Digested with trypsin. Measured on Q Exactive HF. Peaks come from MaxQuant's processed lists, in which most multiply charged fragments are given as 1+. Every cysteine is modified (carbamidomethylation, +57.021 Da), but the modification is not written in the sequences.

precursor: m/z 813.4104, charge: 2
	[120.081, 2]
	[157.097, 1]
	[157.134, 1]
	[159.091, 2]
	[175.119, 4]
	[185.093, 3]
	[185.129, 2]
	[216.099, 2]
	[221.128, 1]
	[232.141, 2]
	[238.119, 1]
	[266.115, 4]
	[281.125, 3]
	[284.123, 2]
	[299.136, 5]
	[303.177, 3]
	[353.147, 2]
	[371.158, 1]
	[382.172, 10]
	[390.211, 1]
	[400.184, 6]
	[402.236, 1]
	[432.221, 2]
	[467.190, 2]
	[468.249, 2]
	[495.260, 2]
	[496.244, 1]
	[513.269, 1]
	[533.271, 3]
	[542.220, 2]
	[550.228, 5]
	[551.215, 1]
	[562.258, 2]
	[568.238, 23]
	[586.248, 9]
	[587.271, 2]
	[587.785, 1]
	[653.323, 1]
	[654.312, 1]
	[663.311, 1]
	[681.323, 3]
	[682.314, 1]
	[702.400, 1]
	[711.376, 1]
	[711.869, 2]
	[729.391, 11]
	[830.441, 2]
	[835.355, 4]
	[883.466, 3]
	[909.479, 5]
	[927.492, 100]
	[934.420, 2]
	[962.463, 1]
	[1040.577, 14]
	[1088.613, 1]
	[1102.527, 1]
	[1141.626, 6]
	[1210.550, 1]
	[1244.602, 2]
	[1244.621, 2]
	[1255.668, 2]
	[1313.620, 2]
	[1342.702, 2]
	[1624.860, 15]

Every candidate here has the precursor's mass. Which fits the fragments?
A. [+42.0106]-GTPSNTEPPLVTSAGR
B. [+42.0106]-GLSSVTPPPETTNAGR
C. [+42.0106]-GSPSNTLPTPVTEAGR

Candidate C, [+42.0106]-GSPSNTLPTPVTEAGR.

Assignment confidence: high, 99%
Interpreted peaks: 927.492 (y9); 568.238 (b6-H2O); 1040.577 (y10); 729.391 (y7); 586.248 (b6); 400.184 (internal PSNT); 1141.626 (y11); 909.479 (y9-H2O); 299.136 (internal PSN); 175.119 (y1); 266.115 (b3-H2O); 303.177 (y3); 533.271 (y5); 185.093 (internal SP); 681.323 (b7-H2O); 281.125 (internal PSN-H2O); 830.441 (y8); 216.099 (internal NT); 284.123 (b3); 467.190 (b5-H2O); 232.141 (y2); 353.147 (b4-H2O); 1255.668 (y12); 1342.702 (y13); 432.221 (y4); 711.869 (y14-NH3(2+)); 513.269 (internal PSNTL); 157.097 (internal SP-CO); 371.158 (b4); 711.376 (y7-H2O)